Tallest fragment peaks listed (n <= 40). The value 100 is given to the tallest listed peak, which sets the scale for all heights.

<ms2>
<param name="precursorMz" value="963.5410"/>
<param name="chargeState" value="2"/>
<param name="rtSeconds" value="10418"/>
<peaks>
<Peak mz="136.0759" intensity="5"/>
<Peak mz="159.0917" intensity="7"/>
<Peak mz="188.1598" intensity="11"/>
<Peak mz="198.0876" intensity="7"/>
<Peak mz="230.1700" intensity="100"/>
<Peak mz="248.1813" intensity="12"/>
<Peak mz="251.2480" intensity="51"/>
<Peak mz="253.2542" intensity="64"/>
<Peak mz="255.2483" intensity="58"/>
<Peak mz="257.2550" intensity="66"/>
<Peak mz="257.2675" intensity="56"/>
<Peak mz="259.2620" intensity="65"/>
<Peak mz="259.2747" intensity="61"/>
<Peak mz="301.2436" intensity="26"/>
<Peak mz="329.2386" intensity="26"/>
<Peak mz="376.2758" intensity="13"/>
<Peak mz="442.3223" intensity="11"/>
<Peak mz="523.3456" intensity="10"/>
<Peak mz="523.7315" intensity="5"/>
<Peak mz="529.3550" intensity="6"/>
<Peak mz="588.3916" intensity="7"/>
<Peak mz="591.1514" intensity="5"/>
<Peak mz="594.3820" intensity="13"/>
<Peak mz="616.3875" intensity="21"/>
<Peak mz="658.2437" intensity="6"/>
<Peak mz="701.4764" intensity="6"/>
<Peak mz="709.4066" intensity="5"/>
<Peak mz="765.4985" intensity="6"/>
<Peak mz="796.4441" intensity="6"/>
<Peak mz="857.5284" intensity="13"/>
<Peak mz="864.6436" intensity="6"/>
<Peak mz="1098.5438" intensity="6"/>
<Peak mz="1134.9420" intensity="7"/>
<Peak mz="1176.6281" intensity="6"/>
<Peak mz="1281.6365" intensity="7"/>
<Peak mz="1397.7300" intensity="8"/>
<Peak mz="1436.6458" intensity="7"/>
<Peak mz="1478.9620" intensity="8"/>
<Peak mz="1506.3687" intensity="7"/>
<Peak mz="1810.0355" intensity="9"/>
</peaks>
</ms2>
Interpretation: (+229.16)-VLSSIQSWSDAFK(+229.16)
Est. probability: 99%
Modifications: a TMT 6/10/11-plex tag on the N-terminus and a TMT 6/10/11-plex tag on K13; Elemental formula: C83[13C]8H142N18[15N]2O25; Precursor error: +0.5 ppm; Intensity explained: 33%
Identified fragments:
imm(W) 159.0917
cleaved tag 230.1700
a1 301.2436
b1 329.2386
y1 376.2758
b2 442.3223
y2 523.3456
b3 529.3550
a4 588.3916
y3 594.3820
b4 616.3875
y4 709.4066
y5 796.4441
b6 857.5284
y10 1397.7300

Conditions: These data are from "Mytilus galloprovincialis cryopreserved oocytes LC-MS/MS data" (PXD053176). Organism of origin: Mytilus galloprovincialis. Recorded for this sample: material: oocytes; multiplexed conditions: seawater control, DMSO 1.5 M, ethylene glycol 1.5 M, each cryoprotectant with flash freezing or monitored slow freezing; fraction: 8. The proteins had been digested by trypsin. Instrument | LTQ Orbitrap Elite.